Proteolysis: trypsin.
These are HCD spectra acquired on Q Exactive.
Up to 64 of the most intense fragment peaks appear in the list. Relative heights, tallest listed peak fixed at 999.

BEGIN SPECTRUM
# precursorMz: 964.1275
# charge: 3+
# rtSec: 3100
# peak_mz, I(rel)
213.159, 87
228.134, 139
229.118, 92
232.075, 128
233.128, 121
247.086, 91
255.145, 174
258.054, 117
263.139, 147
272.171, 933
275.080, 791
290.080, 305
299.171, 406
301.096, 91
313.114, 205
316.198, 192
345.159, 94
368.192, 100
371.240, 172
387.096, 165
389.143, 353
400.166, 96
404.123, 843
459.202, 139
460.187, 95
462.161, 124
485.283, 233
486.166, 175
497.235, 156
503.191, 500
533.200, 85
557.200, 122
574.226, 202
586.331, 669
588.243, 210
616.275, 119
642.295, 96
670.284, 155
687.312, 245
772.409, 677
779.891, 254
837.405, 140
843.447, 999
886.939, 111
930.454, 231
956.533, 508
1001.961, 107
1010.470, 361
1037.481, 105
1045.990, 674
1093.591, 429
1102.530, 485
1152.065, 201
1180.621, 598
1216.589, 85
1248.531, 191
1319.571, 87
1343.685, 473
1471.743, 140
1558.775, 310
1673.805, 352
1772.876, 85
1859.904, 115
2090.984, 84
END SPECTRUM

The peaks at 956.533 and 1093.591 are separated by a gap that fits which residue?
The match is histidine (H): gap 137.058, residue mass 137.059.

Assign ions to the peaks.
213.159 = int(VI), 228.134 = int(IN), 229.118 = int(EV), 232.075 = int(AC(cam)), 247.086 = int(NC(cam)-CO), 255.145 = y2-NH3, 272.171 = y2, 275.080 = int(NC(cam)), 290.080 = int(C(cam)E), 299.171 = b3, 345.159 = int(IAC(cam)), 371.240 = y3, 404.123 = int(NC(cam)E), 459.202 = b4, 485.283 = y4, 503.191 = int(NC(cam)EV), 586.331 = y5, 588.243 = b5, 670.284 = b6-NH3, 687.312 = b6, 772.409 = y6, 779.891 = y13(2+), 837.405 = y14(2+), 843.447 = y7, 886.939 = y15(2+), 930.454 = y16(2+), 956.533 = y8, 1001.961 = y17-NH3(2+), 1010.470 = y17(2+), 1037.481 = y18-NH3(2+), 1045.990 = y18(2+), 1093.591 = y9, 1102.530 = y19(2+), 1152.065 = y20(2+), 1180.621 = y10, 1216.589 = y21(2+), 1343.685 = y11, 1471.743 = y12, 1558.775 = y13, 1673.805 = y14, 1772.876 = y15, 1859.904 = y16, 2090.984 = y18

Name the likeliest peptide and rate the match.
AINC(cam)EVIAC(cam)SVDSQYSHLAWTNVPR
Estimated probability: 99%

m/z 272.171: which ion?
For m/z 272.171, the assignment is y2: the last 2 residues (PR), charge 1+.

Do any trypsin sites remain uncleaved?
No missed sites.